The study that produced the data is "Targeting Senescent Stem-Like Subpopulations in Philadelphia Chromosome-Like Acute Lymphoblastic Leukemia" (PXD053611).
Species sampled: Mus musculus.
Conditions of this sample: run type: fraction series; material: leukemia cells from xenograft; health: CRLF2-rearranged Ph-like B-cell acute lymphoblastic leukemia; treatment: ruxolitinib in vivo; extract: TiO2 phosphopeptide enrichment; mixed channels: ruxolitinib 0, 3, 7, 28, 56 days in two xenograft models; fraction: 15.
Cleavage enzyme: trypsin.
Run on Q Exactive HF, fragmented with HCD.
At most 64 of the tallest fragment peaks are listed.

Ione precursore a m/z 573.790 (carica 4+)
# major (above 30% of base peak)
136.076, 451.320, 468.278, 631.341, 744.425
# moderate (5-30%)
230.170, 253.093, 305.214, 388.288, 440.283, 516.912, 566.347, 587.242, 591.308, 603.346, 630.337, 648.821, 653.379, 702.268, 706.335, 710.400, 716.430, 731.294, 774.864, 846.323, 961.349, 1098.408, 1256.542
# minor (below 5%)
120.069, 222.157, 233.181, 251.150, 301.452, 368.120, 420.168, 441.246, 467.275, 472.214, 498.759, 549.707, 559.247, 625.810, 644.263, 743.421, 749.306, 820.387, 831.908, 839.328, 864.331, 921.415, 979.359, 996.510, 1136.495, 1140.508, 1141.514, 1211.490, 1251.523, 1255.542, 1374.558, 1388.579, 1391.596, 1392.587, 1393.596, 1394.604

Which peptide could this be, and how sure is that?
[TMTpro]-YYLHDDREGEGSDK[TMTpro]
Estimated confidence: high
Lower-ranked matches: nothing close

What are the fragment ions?
136.076 is Y immonium | 251.150 is internal LH | 253.093 is internal HD | 305.214 is whole tag | 368.120 is internal HDD | 440.283 is a1 | 441.246 is b4^2+ | 451.320 is y1 | 468.278 is b1 | 472.214 is internal REGE | 498.759 is b5^2+ | 516.912 is y11^3+ | 566.347 is y2 | 591.308 is y8^2+ | 603.346 is a2 | 625.810 is b7-NH3^2+ | 631.341 is b2 | 648.821 is y9^2+ | 653.379 is y3 | 706.335 is y10^2+ | 710.400 is y4 | 716.430 is a3 | 744.425 is b3 | 774.864 is y11^2+ | 820.387 is b11^2+ | 921.415 is b13^2+ | 996.510 is b5

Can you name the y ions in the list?
y1, y2, y3, y4, y8, y9, y10 and y11.